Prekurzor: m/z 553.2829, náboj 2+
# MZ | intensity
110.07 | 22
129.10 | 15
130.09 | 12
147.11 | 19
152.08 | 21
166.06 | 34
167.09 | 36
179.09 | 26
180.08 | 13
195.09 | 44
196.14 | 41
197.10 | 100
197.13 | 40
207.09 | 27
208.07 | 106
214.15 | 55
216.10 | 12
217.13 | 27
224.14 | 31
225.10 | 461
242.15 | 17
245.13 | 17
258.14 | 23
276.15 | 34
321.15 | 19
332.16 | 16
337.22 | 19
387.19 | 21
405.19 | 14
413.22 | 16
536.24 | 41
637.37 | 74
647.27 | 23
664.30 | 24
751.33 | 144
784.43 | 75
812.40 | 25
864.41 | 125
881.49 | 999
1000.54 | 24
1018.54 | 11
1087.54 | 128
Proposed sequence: QLLSQMEEK
Posterior probability: 0.99
Chemical formula: C46H80N12O17S
Precursor error: +2.5 ppm
Assigned peaks: y1+ = 147.11 | y2+ = 276.15 | y3+ = 405.19 | y4+ = 536.24 | y5+ = 664.30 | y6+ = 751.33 | y7+ = 864.41 | b2+ = 242.15 | y1-H2O+ = 129.10 | y1-NH3+ = 130.09 | y2-H2O+ = 258.14 | y3-H2O+ = 387.19 | y5-NH3+ = 647.27 | b2-H2O+ = 224.14 | b7-H2O+ = 812.40 | a2+ = 214.15

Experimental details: Enzyme used for proteolysis: trypsin. The instrument in this experiment was Orbitrap Fusion Lumos.